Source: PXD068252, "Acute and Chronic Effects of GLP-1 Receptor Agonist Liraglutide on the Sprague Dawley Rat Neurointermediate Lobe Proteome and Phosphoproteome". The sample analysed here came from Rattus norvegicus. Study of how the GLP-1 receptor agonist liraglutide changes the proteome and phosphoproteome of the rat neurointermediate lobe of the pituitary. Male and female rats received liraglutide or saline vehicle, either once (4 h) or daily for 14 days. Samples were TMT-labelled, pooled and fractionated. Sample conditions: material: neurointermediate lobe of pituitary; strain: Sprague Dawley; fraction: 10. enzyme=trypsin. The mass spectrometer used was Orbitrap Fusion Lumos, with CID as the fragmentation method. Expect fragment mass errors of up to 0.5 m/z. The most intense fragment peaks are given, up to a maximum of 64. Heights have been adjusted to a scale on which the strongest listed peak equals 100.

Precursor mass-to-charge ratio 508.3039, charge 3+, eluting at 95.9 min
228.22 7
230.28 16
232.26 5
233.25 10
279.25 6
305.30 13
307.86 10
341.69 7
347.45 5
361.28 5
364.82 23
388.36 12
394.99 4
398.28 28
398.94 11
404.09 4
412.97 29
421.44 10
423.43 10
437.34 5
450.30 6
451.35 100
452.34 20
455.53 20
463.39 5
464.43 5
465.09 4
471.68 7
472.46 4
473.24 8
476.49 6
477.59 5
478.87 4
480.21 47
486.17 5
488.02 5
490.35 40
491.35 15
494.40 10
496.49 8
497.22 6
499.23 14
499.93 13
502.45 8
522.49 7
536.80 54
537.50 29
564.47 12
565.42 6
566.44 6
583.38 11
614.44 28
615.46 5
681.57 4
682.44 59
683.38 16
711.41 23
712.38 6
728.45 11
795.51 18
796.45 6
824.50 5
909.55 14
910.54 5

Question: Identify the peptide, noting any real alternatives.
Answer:
* [TMTpro]-FMVLNYK[TMTpro] - 99%

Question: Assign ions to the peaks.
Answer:
| m/z | ion |
|---|---|
| 307.86 | y2^2+ |
| 364.82 | y3^2+ |
| 398.28 | b4^2+ |
| 421.44 | y4^2+ |
| 451.35 | y1 |
| 455.53 | b5^2+ |
| 536.80 | b6^2+ or y6^2+ |
| 583.38 | b2 |
| 614.44 | y2 |
| 615.46 | y2 iso1 |
| 682.44 | b3 |
| 683.38 | b3 iso1 |
| 711.41 | y3-17 |
| 712.38 | y3-17 iso1 |
| 728.45 | y3 |
| 795.51 | b4 |
| 796.45 | b4 iso1 |
| 824.50 | y4-17 |
| 909.55 | b5 |
| 910.54 | b5 iso1 |